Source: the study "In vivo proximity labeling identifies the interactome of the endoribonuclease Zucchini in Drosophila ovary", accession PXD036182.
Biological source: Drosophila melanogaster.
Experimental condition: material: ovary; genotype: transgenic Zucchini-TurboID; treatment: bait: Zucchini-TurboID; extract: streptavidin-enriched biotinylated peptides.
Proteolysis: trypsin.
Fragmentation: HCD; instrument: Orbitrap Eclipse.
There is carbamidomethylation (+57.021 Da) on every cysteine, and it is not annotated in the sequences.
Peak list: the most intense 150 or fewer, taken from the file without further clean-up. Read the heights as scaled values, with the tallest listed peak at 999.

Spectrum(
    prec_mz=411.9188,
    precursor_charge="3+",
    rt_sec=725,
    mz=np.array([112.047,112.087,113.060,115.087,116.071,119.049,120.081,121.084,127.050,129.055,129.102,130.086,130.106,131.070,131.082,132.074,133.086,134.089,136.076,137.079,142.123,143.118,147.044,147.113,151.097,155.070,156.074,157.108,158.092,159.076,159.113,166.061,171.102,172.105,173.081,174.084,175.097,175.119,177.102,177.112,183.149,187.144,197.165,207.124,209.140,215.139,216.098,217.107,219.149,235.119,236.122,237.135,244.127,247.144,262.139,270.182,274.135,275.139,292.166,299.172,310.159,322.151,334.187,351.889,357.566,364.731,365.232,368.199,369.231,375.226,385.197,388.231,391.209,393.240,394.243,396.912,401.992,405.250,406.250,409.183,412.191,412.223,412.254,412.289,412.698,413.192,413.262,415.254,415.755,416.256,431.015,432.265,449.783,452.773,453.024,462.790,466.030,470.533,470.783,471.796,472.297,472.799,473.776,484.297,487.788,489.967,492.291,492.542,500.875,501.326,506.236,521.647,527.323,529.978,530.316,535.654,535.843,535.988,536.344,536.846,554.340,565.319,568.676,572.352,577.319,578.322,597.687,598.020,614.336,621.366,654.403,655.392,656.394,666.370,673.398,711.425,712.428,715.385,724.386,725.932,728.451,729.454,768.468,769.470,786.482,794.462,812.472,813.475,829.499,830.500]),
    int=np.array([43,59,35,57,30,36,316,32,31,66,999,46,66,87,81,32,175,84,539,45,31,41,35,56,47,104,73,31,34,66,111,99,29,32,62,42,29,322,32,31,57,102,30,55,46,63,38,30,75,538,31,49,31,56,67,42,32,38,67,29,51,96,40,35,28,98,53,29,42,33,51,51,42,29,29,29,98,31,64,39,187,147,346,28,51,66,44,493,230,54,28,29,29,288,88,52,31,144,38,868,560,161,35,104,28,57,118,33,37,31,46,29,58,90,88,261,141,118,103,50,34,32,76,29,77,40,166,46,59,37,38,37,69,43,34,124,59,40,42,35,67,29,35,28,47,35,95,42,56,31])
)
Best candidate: YKLTGGLAVRR [99%]
Elemental formula: C55H96N18O14 | Theoretical neutral mass: 1232.7353 Da | Intensity explained: 35% | Backbone bonds with an ion: 6 of 10 | Measured neutral mass: 1232.735 Da
Identified fragments: [(112.087, "imm(R-NH3)"), (136.076, "imm(Y)"), (137.079, "imm(Y) isotope"), (157.108, "y(1)-H2O"), (158.092, "y(1)-NH3"), (175.119, "y(1)"), (216.098, "internal TGG"), (275.139, "b(2)-NH3"), (292.166, "b(2)"), (299.172, "internal GGLA"), (357.566, "y(10)(3+)"), (364.731, "y(7)(2+)"), (365.232, "y(7)(2+) isotope"), (405.250, "b(3)"), (415.254, "y(8)(2+)"), (415.755, "y(8)(2+) isotope"), (416.256, "y(8)(2+) 2nd isotope"), (462.790, "y(9)-H2O(2+)"), (471.796, "y(9)(2+)"), (472.297, "y(9)(2+) isotope"), (472.799, "y(9)(2+) 2nd isotope"), (484.297, "y(4)-NH3"), (501.326, "y(4)"), (535.843, "y(10)(2+)"), (536.344, "y(10)(2+) isotope"), (536.846, "y(10)(2+) 2nd isotope"), (654.403, "y(6)-NH3"), (711.425, "y(7)-NH3"), (712.428, "y(7)-NH3 isotope"), (728.451, "y(7)"), (729.454, "y(7) isotope"), (812.472, "y(8)-NH3"), (813.475, "y(8)-NH3 isotope"), (829.499, "y(8)"), (830.500, "y(8) isotope")]